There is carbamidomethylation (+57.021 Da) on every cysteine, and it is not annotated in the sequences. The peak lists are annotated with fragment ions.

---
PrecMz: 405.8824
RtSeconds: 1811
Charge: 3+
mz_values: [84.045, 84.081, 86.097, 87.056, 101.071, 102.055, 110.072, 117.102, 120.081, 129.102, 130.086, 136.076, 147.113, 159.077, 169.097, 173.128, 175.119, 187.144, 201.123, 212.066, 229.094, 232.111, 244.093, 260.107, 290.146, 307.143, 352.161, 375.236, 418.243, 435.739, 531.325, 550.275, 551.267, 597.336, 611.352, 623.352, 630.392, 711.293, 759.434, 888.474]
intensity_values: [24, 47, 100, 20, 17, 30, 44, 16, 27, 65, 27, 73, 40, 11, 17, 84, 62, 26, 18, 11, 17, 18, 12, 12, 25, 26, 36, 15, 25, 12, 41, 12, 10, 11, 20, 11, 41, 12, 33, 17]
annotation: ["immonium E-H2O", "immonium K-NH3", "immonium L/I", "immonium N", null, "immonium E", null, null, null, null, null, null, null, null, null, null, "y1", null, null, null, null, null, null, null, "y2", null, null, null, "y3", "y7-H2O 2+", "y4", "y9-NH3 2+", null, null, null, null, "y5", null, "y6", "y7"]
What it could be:
1) VNNEEVLKDR 99%
Modified residues: none | Chemical formula: C50H86N16O19 | Calculated mass: 1214.6255 Da | Precursor error: -0.1 ppm | Explained intensity: 42% | Bonds covered: 7 of 9 | Observed mass: 1214.625 Da | Order not shown by the fragments: V1-N3

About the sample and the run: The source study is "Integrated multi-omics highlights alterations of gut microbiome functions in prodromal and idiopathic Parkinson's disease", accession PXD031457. Proteolysis was carried out with trypsin. The instrument used was Q Exactive HF.